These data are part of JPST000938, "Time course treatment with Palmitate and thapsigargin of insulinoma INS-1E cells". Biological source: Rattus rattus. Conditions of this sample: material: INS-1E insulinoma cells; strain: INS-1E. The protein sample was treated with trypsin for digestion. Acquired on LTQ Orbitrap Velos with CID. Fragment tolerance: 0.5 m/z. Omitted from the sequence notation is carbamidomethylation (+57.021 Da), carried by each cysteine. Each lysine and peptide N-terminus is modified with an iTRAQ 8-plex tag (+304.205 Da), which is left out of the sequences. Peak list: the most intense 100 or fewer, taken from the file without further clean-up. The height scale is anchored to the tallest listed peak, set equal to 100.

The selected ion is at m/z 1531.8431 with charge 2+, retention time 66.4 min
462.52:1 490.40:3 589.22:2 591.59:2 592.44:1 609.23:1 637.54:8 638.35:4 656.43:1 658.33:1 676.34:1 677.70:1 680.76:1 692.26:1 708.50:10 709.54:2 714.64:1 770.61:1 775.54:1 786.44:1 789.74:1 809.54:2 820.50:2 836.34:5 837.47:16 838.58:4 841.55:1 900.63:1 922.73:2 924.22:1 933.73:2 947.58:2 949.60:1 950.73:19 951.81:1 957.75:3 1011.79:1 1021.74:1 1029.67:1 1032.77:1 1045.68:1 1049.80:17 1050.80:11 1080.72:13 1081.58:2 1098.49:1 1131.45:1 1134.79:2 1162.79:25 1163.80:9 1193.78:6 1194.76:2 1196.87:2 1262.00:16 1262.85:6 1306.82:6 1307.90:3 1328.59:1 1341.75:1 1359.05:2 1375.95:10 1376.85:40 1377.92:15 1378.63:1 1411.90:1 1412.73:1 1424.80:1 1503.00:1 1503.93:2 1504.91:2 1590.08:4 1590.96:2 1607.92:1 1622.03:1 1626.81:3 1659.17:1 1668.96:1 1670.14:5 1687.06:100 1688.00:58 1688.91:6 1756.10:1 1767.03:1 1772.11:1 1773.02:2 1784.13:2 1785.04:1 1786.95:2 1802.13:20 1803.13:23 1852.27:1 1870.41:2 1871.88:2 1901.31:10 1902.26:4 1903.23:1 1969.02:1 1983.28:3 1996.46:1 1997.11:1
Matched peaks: 1687.06 (y15+), 1688.00 (y15+ isotope), 1376.85 (b10+), 1162.79 (b8+), 1803.13 (y16+ isotope), 1802.13 (y16+), 950.73 (b6+), 1049.80 (b7+), 837.47 (b5+), 1262.00 (b9+), 1377.92 (b10+ isotope), 1080.72 (y9+), 1050.80 (b7+ isotope), 1901.31 (y17+), 708.50 (b4+), 1163.80 (b8+ isotope), 637.54 (b3+), 1193.78 (y10+), 1306.82 (y11+), 1262.85 (b9+ isotope), 1670.14 (y15-NH3+), 1590.08 (y14+), 638.35 (b3+ isotope), 1902.26 (y17+ isotope), 838.58 (b5+ isotope), 1307.90 (y11+ isotope), 1983.28 (b16+), 490.40 (b2+), 922.73 (a6+), 820.50 (b5-NH3+), 589.22 (y5+), 1359.05 (b10-H2O+), 1081.58 (y9+ isotope), 1134.79 (a8+), 1590.96 (y14+ isotope), 709.54 (b4+ isotope), 1194.76 (y10+ isotope), 951.81 (b6+ isotope)
Best hit: ANFAELVLVDPSPVLIYQISPSETR
Confidence: almost certain, 99%
Calculated mass: 3061.6643 Da
Precursor mass error: +2.4 ppm
Explained intensity: 84%
Bonds covered: 14 of 24
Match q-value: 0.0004
Measured neutral mass: 3061.672 Da
Order not fixed by the main ion series: A1-N2, S12-V14, Y17-S20, P21-R25